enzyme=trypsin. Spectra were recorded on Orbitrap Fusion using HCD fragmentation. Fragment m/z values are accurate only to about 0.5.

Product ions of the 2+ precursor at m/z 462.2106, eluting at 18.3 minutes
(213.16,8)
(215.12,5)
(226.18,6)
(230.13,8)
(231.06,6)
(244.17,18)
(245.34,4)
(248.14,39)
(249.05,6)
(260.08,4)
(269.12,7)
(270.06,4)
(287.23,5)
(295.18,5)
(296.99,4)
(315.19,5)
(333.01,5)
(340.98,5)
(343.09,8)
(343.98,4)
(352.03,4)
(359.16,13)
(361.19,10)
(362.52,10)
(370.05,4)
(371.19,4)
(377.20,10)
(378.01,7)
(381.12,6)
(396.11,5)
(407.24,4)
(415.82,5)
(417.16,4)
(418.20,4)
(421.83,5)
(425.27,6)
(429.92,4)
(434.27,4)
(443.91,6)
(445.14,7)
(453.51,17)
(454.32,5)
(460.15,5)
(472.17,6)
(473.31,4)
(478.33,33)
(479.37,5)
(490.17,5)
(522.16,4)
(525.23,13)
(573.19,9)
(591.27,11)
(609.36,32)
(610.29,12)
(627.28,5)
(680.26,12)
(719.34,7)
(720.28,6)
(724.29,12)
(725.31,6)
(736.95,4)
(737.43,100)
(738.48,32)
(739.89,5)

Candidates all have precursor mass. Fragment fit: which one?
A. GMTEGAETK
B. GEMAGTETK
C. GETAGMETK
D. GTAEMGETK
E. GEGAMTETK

Answer: E

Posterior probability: 0.99
What each peak is: 226.18 b3-18, 244.17 b3, 248.14 y2, 315.19 b4, 359.16 y3-18, 377.20 y3, 453.51 parent-18^2+, 478.33 y4, 479.37 y4 isotope, 591.27 y5-18, 609.36 y5, 610.29 y5 isotope, 680.26 y6, 737.43 y7, 738.48 y7 isotope